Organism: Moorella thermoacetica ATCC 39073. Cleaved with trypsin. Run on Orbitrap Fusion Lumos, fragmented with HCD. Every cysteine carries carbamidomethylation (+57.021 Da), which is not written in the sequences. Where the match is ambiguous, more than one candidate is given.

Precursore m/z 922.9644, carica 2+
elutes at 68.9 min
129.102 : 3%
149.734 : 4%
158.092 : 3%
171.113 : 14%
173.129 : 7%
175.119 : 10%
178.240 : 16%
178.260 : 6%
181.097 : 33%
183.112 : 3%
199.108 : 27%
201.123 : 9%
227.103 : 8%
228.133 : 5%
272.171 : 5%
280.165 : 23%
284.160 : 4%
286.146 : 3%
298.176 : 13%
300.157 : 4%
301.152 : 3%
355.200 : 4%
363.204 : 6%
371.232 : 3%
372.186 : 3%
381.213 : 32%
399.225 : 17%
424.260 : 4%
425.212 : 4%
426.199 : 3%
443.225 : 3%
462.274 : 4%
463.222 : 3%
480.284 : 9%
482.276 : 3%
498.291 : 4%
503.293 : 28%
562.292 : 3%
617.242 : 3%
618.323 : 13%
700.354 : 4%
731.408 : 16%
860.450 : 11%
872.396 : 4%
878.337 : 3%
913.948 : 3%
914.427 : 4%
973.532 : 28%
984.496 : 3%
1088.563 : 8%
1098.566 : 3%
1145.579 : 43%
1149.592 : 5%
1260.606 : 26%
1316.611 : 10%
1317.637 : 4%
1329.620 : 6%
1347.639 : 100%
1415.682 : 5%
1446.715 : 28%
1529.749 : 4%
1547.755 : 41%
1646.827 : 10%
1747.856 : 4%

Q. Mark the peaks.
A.
158.09	y1-NH3
171.11	a2
173.13	int. TV-CO
175.12	y1
181.10	b2-H2O
183.11	int. TV-H2O
199.11	b2
201.12	int. TV
228.13	int. VQ
280.17	b3-H2O
298.18	b3
371.23	a4
381.21	b4-H2O
399.23	b4
480.28	b5-H2O
498.29	b5
503.29	y4
618.32	y5
700.35	b7
731.41	y6
860.45	y7
872.40	b9
913.95	prec-H2O++
973.53	y8
1088.56	y9
1145.58	y10
1260.61	y11
1329.62	y12-H2O
1347.64	y12
1446.72	y13
1529.75	y14-H2O
1547.76	y14
1646.83	y15
1747.86	y16

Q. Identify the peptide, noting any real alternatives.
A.
#1 PTVTVSDGDLEIDTVQR, 99%

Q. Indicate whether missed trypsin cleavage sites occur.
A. Zero missed sites.